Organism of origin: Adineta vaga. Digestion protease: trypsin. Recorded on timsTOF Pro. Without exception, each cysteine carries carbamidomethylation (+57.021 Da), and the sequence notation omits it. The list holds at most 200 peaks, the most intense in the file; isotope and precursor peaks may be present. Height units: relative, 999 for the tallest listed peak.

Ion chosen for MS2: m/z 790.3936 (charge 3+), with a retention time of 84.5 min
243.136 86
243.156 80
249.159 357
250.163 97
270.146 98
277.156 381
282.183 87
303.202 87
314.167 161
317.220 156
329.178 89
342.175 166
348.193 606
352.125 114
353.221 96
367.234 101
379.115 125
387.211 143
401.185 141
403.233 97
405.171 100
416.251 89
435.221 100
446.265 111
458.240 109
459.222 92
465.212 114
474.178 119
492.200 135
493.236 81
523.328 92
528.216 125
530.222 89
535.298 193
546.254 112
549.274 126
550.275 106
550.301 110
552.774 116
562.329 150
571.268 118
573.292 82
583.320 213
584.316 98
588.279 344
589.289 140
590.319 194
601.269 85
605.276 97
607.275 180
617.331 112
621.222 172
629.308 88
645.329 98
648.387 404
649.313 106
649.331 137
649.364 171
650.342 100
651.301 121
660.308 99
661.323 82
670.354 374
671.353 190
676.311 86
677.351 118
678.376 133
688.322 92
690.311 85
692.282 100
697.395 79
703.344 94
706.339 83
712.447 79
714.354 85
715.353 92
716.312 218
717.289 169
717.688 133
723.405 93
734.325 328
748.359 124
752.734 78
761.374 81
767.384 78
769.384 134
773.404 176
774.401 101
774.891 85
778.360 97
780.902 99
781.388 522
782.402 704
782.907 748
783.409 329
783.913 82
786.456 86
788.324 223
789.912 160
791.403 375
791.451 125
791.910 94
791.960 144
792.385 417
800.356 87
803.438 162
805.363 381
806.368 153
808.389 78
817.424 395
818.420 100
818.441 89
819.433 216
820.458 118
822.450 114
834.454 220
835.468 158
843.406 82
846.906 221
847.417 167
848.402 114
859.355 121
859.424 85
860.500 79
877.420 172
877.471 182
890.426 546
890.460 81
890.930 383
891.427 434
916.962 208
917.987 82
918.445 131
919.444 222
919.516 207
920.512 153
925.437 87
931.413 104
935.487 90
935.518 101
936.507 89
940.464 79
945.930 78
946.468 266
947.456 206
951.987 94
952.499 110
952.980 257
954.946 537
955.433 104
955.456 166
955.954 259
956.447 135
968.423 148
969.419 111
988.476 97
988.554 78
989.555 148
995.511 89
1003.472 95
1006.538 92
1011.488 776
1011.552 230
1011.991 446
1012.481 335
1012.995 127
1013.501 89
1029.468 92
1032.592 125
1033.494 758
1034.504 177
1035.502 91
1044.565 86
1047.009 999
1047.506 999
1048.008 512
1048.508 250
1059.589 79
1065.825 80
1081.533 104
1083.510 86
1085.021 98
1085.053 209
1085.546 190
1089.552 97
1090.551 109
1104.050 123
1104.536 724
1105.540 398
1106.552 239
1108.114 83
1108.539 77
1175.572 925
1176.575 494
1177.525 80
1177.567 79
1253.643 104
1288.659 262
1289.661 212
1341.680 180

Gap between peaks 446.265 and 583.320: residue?
Measured gap 137.055 versus residue mass 137.059: a match to histidine (H).

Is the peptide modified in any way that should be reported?
No, there is none to report.

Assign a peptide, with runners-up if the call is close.
YLALESMCLLAASEFSHEAVK
ID confidence: confident, 99%

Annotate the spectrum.
243.136 (int(LE)); 249.159 (a2); 250.163 (a2 13C); 277.156 (b2); 317.220 (y3); 348.193 (b3); 446.265 (y4); 552.774 (y10++); 562.329 (a5); 583.320 (y5); 590.319 (b5); 670.354 (y6); 671.353 (y6 13C); 677.351 (b6); 781.388 (y14++); 808.389 (b7); 817.424 (y7); 818.420 (y7 13C); 846.906 (y15++); 890.426 (y16++); 890.930 (y16++ 13C); 891.427 (y16++ 13C2); 946.468 (y8); 954.946 (y17++); 955.456 (y17++ 13C); 955.954 (y17++ 13C2); 956.447 (y17++ 13C3); 968.423 (b8); 969.419 (b8 13C); 1011.488 (y18++); 1011.991 (y18++ 13C); 1033.494 (y9); 1034.504 (y9 13C); 1035.502 (y9 13C2); 1047.009 (y19++); 1047.506 (y19++ 13C); 1048.008 (y19++ 13C2); 1048.508 (y19++ 13C3); 1104.536 (y10); 1105.540 (y10 13C); 1106.552 (y10 13C2); 1175.572 (y11); 1176.575 (y11 13C); 1288.659 (y12); 1289.661 (y12 13C)

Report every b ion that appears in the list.
b2, b3, b5, b6, b7 and b8.